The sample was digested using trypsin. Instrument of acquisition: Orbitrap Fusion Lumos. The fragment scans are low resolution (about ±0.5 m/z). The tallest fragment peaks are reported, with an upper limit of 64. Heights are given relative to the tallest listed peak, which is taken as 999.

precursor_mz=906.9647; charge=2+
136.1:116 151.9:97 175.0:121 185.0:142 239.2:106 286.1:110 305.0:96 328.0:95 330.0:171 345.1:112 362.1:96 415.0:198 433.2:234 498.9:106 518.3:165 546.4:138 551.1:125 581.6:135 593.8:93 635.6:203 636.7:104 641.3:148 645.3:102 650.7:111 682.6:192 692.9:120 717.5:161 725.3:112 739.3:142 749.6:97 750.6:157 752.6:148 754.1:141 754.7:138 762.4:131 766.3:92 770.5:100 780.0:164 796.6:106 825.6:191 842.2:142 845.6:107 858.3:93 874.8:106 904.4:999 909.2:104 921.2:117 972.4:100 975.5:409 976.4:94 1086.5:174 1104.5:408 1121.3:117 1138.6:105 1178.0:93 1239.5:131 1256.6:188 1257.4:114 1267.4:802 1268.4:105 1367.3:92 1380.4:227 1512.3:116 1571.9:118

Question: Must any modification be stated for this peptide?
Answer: Reportable modification: yes; oxidation on M4.

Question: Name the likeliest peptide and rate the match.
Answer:
- IATM[Oxidation]IYEAPLGEYIGR | 99%

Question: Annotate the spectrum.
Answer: y8 904.4 | y11 1267.4 | y9 975.5 | y10 1104.5 | b4 433.2 | b4-H2O 415.0 | y10-H2O 1086.5 | b2 185.0 | y1 175.0 | imm Y 136.1 | y3 345.1 | b3 286.1 | y11 iso1 1268.4 | y9 iso1 976.4

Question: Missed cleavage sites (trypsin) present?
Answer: No, none.

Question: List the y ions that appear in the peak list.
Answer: y1, y3, y8, y9, y10 and y11.

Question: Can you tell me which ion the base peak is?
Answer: The peak at m/z 904.4 is assigned to y8, which represents the last 8 residues (PLGEYIGR), charge 1+.